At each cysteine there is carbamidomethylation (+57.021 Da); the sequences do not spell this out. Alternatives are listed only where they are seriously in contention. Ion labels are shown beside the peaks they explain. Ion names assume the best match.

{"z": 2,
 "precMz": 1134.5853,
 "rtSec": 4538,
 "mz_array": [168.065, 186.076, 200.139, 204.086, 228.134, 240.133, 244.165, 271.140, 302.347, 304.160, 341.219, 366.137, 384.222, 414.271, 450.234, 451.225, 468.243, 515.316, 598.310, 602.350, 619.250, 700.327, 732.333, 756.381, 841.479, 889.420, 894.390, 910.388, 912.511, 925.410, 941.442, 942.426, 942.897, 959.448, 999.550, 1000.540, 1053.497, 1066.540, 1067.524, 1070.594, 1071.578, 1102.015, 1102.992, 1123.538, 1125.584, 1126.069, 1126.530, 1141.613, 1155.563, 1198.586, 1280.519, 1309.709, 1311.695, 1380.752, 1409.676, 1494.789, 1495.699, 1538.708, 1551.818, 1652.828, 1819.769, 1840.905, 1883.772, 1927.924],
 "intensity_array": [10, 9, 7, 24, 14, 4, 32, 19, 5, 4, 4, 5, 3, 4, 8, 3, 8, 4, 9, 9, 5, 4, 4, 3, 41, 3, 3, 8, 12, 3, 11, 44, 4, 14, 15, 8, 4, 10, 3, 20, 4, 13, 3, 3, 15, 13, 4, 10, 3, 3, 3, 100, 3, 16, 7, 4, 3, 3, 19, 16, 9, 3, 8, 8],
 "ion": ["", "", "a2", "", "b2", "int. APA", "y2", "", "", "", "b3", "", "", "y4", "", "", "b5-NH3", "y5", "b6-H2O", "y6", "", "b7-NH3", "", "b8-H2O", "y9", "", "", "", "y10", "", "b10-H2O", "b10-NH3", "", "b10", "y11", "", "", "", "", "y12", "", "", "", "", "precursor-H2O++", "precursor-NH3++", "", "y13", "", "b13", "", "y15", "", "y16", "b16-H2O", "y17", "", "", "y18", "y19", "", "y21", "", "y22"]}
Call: QVLSGMTGNAPAAASAPAASTGIPK (confidence 0.99)
Formula: C96H162N28O33S
Calculated mass: 2267.1580 Da
Mass error: -0.9 ppm
Matched intensity: 70%
Backbone bonds with an ion: 17 of 24
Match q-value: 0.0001

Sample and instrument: Proteolysis was carried out with trypsin.